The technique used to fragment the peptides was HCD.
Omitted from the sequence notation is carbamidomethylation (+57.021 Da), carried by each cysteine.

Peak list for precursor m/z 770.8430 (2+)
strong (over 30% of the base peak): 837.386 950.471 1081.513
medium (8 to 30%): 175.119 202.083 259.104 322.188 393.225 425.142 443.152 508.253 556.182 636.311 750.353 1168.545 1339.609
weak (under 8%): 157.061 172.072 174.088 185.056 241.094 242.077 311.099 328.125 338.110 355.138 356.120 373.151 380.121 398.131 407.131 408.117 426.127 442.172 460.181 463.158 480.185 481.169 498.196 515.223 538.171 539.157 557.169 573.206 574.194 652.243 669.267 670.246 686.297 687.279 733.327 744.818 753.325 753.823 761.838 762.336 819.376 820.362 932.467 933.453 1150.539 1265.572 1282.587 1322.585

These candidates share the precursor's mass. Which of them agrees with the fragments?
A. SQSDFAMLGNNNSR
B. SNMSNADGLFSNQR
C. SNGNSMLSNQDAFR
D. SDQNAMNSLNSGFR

(C)
Matching b and y ions: 1 for A, 3 for B, 16 for C and 2 for D.

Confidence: confident, 99%
Marked peaks: 175.119 is y_1 +R; 322.188 is y_2 +F; 393.225 is y_3 +A; 508.253 is y_4 +D; 636.311 is y_5 +Q; 750.353 is y_6 +N; 837.386 is y_7 +S; 950.471 is y_8 +L; 1081.513 is y_9 +M; 1168.545 is y_10 +S; 1282.587 is y_11 +N; 1339.609 is y_12 +G; 202.083 is b_2 +SN; 259.104 is b_3 +G; 373.151 is b_4 +N; 460.181 is b_5 +S; 733.327 is y_6-NH3; 819.376 is y_7-H2O; 820.362 is y_7-NH3; 932.467 is y_8-H2O; 933.453 is y_8-NH3; 1150.539 is y_10-H2O; 1265.572 is y_11-NH3; 1322.585 is y_12-NH3; 185.056 is b_2-NH3; 241.094 is b_3-H2O; 242.077 is b_3-NH3; 355.138 is b_4-H2O; 356.120 is b_4-NH3; 442.172 is b_5-H2O; 443.152 is b_5-NH3; 573.206 is b_6-H2O; 574.194 is b_6-NH3; 686.297 is b_7-H2O; 687.279 is b_7-NH3; 174.088 is a_2; 761.838 is p-H2O²⁺; 762.336 is p-NH3²⁺; 172.072 is int NG